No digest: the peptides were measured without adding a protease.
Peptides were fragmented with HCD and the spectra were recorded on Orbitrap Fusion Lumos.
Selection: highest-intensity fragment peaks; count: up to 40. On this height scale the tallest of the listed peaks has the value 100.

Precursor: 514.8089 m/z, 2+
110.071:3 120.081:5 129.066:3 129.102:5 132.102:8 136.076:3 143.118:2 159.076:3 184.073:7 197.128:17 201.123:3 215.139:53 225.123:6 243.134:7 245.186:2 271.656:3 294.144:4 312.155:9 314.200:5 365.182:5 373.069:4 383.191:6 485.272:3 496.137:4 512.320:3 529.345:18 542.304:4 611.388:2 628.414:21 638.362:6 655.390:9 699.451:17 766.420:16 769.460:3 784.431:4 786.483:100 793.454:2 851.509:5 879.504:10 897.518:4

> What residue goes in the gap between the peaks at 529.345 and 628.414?
The two peaks differ by 99.069; this matches valine (V), residue mass 99.068.

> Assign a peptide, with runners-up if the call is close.
EISAVRQLI
Conf.: 0.99

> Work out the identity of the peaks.
132.102 (y1+), 159.076 (int SA), 201.123 (int IS), 215.139 (a2+), 225.123 (b2-H2O+), 243.134 (b2+), 245.186 (y2+), 312.155 (b3-H2O+), 383.191 (b4-H2O+), 512.320 (y4-NH3+), 529.345 (y4+), 611.388 (y5-NH3+), 628.414 (y5+), 638.362 (b6-H2O+), 699.451 (y6+), 766.420 (b7-H2O+), 769.460 (y7-NH3+), 784.431 (b7+), 786.483 (y7+), 879.504 (b8-H2O+), 897.518 (b8+)

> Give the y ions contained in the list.
y1, y2, y4, y5, y6 and y7.

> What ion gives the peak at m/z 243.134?
The signal at m/z 243.134 corresponds to b2+, namely the first 2 residues (EI), charge 1+.